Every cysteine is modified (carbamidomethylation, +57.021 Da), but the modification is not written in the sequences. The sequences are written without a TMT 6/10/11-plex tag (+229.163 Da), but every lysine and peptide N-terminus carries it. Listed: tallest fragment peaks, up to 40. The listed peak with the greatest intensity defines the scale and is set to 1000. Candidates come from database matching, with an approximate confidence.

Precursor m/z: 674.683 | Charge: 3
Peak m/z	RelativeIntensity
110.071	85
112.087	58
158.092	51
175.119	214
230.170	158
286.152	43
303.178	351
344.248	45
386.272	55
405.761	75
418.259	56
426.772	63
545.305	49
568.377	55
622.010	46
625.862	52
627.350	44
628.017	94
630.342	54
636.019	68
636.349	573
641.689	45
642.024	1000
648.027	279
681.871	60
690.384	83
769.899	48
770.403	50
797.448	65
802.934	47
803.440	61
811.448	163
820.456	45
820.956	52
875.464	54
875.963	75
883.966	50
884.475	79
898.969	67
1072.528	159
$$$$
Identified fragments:
  112.087 imm. R-NH3
  158.092 y(1)-NH3+
  175.119 y(1)+
  230.170 cleaved tag
  286.152 y(2)-NH3+
  303.178 y(2)+
  386.272 b(1)+
  426.772 b(5)-H3PO4++
  545.305 y(4)+
  568.377 b(3)-H3PO4+
  625.862 b(9)-H3PO4++
  642.024 precursor-H3PO4+++
  690.384 b(10)-H3PO4++
  769.899 y(13)-H3PO4++
  770.403 y(13)-H3PO4++ 13C
  811.448 b(12)-H3PO4++
  1072.528 y(9)+
Possible sequences:
- RLS(ph)QRPTAEELEQR (99%)
Elemental formula: C78[13C]4H142N26[15N]O30P; Cleavages seen: 5 of 13; Precursor neutral mass: 2021.027 Da; Residues the ladder does not order: L2-R5, P6-E10, L11-E12

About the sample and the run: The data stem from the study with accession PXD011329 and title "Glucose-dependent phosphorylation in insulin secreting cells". The biological material was derived from Rattus norvegicus. Conditions of this sample: strain: INS-1E; material: cell lysate; medium: Krebs-Ringer bicarbonate HEPES buffer; extract: TiO2 phosphopeptide-enriched; multiplexed conditions: high glucose 16.7 mM and low glucose 2.5 mM at 5, 30 and 60 min. Digested with trypsin. MS/MS acquired on LTQ Orbitrap Elite.